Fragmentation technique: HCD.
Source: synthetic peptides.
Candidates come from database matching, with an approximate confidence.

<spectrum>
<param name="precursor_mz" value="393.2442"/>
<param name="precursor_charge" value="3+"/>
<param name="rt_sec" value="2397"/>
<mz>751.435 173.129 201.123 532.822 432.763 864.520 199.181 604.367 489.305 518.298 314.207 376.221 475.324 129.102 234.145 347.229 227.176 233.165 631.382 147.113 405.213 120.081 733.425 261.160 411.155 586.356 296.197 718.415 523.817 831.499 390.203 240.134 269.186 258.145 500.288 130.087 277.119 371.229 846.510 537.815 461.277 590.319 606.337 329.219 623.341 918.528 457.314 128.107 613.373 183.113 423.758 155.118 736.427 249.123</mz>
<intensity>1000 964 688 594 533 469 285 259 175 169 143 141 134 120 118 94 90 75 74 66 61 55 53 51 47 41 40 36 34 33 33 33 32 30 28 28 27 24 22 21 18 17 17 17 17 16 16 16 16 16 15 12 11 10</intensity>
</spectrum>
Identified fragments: 120.081: Imm-F; 129.102: y1-H2O; 130.087: y1-NH3; 147.113: y1; 173.129: a2; 183.113: b2-H2O; 199.181: int. LI-CO; 201.123: b2; 227.176: int. LI; 233.165: int. IF-CO; 234.145: y2; 240.134: int. EK-H2O; 249.123: int. FE-CO; 258.145: int. EK; 261.160: int. IF; 277.119: int. FE; 296.197: b3-H2O; 314.207: b3; 329.219: y3-H2O; 347.229: y3; 371.229: int. EKI; 376.221: y6++; 390.203: int. IFE; 405.213: int. FEK; 423.758: y7-H2O++; 432.763: y7++; 457.314: y4-H2O; 461.277: int. SLIF; 475.324: y4; 489.305: y8++; 518.298: int. IFEK; 523.817: y9-H2O++; 532.822: y9++; 586.356: y5-H2O; 604.367: y5; 733.425: y6-H2O; 751.435: y6; 831.499: b7; 846.510: y7-H2O; 864.520: y7
Peptide: ISLIFEKISK (0.99)
Modifications: none | Formula: C56H96N12O15 | Calculated mass: 1176.7118 Da | Intensity explained: 95% | Observed mass: 1176.711 Da | Order taken from the database: none